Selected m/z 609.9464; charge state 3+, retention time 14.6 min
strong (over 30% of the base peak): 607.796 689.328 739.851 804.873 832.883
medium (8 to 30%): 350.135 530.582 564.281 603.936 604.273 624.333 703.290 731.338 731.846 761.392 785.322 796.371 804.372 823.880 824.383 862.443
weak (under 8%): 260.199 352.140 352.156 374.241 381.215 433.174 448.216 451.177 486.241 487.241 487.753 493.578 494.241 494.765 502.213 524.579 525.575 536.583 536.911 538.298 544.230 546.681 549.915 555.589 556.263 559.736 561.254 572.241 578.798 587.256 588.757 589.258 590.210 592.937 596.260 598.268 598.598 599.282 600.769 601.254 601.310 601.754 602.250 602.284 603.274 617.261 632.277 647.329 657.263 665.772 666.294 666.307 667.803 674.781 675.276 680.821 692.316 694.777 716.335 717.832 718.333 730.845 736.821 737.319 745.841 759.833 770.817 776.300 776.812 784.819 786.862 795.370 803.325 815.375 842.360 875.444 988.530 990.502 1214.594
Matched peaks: 260.199 = y2 | 350.135 = b3 | 374.241 = y3 | 433.174 = b4-H2O | 451.177 = b4 | 487.241 = y8-NH3(2+) | 536.583 = y13(3+) | 555.589 = y14(3+) | 564.281 = y9(2+) | 599.282 = y10-NH3(2+) | 603.936 = precursor-H2O(3+) | 604.273 = precursor-NH3(3+) | 607.796 = y10(2+) | 624.333 = y5 | 680.821 = y11-NH3(2+) | 689.328 = y11(2+) | 730.845 = y12-H2O(2+) | 731.338 = y12-NH3(2+) | 731.846 = y12-NH3(2+) 13C | 739.851 = y12(2+) | 761.392 = y6 | 776.300 = b13-NH3(2+) | 784.819 = b13(2+) | 795.370 = y13-H2O(2+) | 804.372 = y13(2+) | 804.873 = y13(2+) 13C | 823.880 = y14-H2O(2+) | 824.383 = y14-H2O(2+) 13C | 832.883 = y14(2+) | 862.443 = y7 | 990.502 = y8 | 1214.594 = y10
Candidate sequences:
#1 YGETYSHQTHSYNIK	0.99
Molecular formula: C81H114N22O27; Calculated monoisotopic mass: 1826.8224 Da; Precursor mass error: -2.7 ppm; Matched intensity: 64%; Bond coverage: 12 of 14; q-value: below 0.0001; Measured neutral mass: 1826.817 Da

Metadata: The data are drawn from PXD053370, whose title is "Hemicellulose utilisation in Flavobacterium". Source species: Flavobacterium sp. F52. Protease: trypsin. The experiment used Orbitrap Fusion as its mass spectrometer.